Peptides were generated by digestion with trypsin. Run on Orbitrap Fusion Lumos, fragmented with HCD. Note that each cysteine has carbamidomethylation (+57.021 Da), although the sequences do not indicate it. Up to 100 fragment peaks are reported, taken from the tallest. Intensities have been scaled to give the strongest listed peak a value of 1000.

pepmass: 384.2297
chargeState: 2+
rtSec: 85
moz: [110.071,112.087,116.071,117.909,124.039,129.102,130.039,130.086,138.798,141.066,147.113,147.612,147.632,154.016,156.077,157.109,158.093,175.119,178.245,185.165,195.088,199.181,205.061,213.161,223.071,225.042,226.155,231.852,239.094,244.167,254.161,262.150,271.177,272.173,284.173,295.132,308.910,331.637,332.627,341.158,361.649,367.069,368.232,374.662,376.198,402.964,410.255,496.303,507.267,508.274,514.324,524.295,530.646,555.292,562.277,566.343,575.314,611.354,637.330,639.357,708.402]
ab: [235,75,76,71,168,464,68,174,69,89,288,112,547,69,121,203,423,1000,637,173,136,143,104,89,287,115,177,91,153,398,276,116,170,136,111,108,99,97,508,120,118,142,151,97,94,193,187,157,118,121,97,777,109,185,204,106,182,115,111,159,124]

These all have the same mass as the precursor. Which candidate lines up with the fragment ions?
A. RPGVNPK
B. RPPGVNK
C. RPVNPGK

A
Per candidate, the matched b and y ions number 6 for A, 3 for B and 3 for C.

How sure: 98%
Explained peaks: 112.087 = immonium R-NH3, 129.102 = y1-H2O, 130.086 = y1-NH3, 147.113 = y1, 226.155 = y2-H2O, 244.167 = y2, 254.161 = b2, 410.255 = b4, 496.303 = a5, 507.267 = b5-NH3, 524.295 = b5, 611.354 = y6